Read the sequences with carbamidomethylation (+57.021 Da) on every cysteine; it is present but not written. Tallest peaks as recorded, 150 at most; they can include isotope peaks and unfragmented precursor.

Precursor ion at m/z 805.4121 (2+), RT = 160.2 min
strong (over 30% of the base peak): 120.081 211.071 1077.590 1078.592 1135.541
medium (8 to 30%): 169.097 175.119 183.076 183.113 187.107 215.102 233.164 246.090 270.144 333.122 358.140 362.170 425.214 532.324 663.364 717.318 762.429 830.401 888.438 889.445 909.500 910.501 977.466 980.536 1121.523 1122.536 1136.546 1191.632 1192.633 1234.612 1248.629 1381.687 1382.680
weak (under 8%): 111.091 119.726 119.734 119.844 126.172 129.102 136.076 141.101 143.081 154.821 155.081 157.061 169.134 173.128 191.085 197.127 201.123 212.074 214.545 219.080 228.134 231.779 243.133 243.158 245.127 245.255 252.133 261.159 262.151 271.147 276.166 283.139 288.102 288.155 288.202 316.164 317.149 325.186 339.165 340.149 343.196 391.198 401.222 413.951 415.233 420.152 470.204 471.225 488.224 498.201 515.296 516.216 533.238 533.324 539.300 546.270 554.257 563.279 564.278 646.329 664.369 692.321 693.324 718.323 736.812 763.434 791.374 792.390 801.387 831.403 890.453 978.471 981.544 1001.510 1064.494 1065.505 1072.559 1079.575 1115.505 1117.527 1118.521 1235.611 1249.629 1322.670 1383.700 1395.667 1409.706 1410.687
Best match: LSSMNPAFVMPFLR - very strong
Mods: none
Theoretical neutral mass: 1608.8156 Da
Precursor mass error: -3.7 ppm
Intensity explained: 49%
From protein: Serine/threonine-protein kinase mTOR (Mtor, Q9JLN9)
Location: 718-731
Measured neutral mass: 1608.810 Da
Stretches of unproven order: L1-S2, P11-F12
Fragment matches:
y9 1077.590
y9 iso1 1078.592
immonium F 120.081
y5 663.364
y7 909.500
y4 532.324
y6 762.429
b3-H2O 270.144
y1 175.119
y10 1191.632
y8 980.536
y7 iso1 910.501
FL-CO internal 233.164
y10 iso1 1192.633
MN internal 246.090
PA internal 169.097
b2-H2O 183.113
SMN internal 333.122
y5 iso1 664.369
PAF internal 316.164
b3 288.155
y6 iso1 763.434
FL internal 261.159
SM-CO internal 191.085
y8 iso1 981.544
b2 201.123
PAFV internal 415.233
b5 533.238
y4 iso1 533.324
y4-NH3 515.296
SSMN internal 420.152
SM internal 219.080
b5-NH3 516.216
y12 1409.706
y11 1322.670
PAFVM internal 546.270
a2 173.128
PA-CO internal 141.101
y2 288.202
PF internal 245.127
b3-H2O iso1 271.147
y9++ 539.300
NPA internal 283.139

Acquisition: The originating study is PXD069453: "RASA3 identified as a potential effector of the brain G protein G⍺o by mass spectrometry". The specimen is from Mus musculus. Conditions of this sample: material: whole brain lysate immunoprecipitate; treatment: anti-Gαo IP, GTPγS; dose: 100 µM nucleotide; extract: gel plug in-gel tryptic digest. Protease: trypsin. The spectra come from Q Exactive Plus, and fragmentation was by HCD.